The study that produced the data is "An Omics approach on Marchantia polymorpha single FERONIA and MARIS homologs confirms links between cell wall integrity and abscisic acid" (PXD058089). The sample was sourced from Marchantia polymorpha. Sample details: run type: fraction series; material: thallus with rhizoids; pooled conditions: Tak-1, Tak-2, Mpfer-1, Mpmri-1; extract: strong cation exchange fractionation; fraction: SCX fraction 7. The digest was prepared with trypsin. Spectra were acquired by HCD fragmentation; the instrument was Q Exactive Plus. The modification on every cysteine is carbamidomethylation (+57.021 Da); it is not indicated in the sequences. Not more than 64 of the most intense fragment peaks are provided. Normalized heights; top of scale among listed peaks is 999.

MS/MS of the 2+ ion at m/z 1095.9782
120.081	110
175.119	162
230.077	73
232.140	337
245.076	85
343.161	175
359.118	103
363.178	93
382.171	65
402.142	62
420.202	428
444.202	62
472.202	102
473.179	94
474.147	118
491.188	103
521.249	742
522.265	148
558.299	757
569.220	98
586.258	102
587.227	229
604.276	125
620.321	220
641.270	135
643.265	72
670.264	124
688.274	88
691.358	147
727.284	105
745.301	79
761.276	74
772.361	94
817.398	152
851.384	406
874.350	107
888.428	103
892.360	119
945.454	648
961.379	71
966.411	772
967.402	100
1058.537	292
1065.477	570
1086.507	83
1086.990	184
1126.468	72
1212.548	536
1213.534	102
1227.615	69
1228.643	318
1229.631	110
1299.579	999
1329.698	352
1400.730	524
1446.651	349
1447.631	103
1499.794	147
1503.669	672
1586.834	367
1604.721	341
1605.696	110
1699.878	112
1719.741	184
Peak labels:
y1	175.119
y2	232.140
y3	363.178
y4	420.202
y5	521.249
y6	620.321
y7	691.358
y8	851.384
y9	966.411
y10	1065.477
y11	1212.548
y12	1299.579
y13	1446.651
y14	1503.669
y15	1604.721
y16	1719.741
b4	343.161
b5	472.202
b6	587.227
b7	688.274
b8	745.301
b9	892.360
b11	1126.468
b6-H2O	569.220
b7-H2O	670.264
b8-H2O	727.284
b9-H2O	874.350
b10-H2O	961.379
internal GGD	230.077
internal DE	245.076
internal GGDE	359.118
imm. F	120.081
Matches:
#1 LGGDEDTGFSFVDCAVTGMGR (0.99)
Theoretical neutral mass: 2189.9358 Da
Mass error: +2.8 ppm
Intensity explained: 60%
Neutral mass: 2189.942 Da
Stretches of unproven order: L1-D4